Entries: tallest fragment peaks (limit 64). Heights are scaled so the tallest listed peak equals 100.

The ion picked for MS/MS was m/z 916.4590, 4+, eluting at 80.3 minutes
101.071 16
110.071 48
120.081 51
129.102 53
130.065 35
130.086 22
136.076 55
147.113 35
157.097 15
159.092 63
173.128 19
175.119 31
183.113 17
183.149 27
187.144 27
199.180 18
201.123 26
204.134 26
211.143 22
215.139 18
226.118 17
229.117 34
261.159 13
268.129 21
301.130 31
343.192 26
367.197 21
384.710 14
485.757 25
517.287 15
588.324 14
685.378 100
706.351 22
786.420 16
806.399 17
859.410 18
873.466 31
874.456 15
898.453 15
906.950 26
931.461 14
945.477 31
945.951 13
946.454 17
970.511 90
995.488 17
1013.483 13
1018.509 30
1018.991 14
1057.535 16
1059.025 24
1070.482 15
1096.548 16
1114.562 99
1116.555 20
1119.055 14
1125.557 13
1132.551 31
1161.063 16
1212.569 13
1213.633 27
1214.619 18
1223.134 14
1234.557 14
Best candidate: LDSPTFHLTLHYPTEHVQFWVGSPSTPAGWVR
How sure: 90%
Also possible: -
Mods: none
Calculated mass: 3661.8106 Da
Matched intensity: 66%
Bond coverage: 15 of 31
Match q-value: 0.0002
Protein match: Basal cell adhesion molecule (BCAM, P50895)
Location: 251-282
Species: Homo sapiens
Order taken from the database: L1-D2, P4-H16, V17-Q18, G29-V31
Fragment annotation: y6 at 685.38, y11 at 1114.56, y9 at 970.51, imm(W) at 159.09, imm(Y) at 136.08, internal VG-CO at 129.10, imm(F) at 120.08, imm(H) at 110.07, b2 at 229.12, y1 at 175.12, y8 at 873.47, internal HY at 301.13, b19²⁺ at 1132.55, b16²⁺ at 945.48, y12 at 1213.63, internal LT-CO at 187.14, y6²⁺ at 343.19, a2 at 201.12, y9²⁺ at 485.76, b18²⁺ at 1059.03, b18³⁺ at 706.35, y29³⁺ at 1116.56, internal LT at 215.14, internal PAG at 226.12, imm(Q) at 101.07, y11-H2O at 1096.55, y7 at 786.42, y10 at 1057.54, internal VG at 157.10, y4 at 517.29, b23³⁺ at 898.45, y5 at 588.32, y7-H2O²⁺ at 384.71

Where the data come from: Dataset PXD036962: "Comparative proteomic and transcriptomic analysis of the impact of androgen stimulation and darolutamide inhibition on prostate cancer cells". The sample was sourced from Homo sapiens. For digestion, trypsin was used. Spectra were acquired by HCD fragmentation; the instrument was Q Exactive Plus.